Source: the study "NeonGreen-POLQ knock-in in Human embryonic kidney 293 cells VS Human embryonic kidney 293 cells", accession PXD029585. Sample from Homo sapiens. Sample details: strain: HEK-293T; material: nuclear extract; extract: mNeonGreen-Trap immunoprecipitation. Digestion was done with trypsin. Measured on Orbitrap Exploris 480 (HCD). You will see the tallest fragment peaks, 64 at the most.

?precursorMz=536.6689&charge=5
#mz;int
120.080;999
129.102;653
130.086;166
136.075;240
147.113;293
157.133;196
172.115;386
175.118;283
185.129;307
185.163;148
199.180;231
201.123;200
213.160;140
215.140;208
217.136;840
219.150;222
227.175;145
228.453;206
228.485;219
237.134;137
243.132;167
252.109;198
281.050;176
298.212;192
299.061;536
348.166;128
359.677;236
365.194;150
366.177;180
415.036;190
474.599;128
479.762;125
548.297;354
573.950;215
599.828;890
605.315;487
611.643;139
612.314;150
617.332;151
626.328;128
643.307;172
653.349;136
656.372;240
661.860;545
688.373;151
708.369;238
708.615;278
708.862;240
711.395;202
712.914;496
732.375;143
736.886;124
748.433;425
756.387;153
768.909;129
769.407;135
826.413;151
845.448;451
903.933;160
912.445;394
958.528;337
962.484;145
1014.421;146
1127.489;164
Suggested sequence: MLEVHFVGDDDVLNHILDREGGAK
Match probability: 99%
Other contenders: n/a
Mods: none | Formula: C116H183N33O38S | Theoretical neutral mass: 2678.3122 Da | Precursor mass error: -1.5 ppm | Cleavages seen: 11 of 23 | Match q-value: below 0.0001 | Source protein: Origin recognition complex subunit 2 (ORC2, Q13416) | Protein positions: 11-34 | Residues whose order the peaks leave open: M1-V7, G8-D9, L17-D18, R19-A23
Assigned peaks:
y1	147.113
y6	617.332
y8	845.448
y9	958.528
y9^2+	479.762
y10^2+	548.297
y11^2+	605.315
y12^2+	661.860
y13^2+	711.395
y13^3+	474.599
y14^2+	768.909
y15^2+	826.413
y17^2+	912.445
y1-H2O	129.102
y1-NH3	130.086
y2-NH3	201.123
y12-NH3^2+	653.349
y17-NH3^2+	903.933
a2	217.136
internal EVH-H2O	348.166
internal LNH	365.194
internal EVH	366.177
imm(F)	120.080
y14^2+ isotope	769.407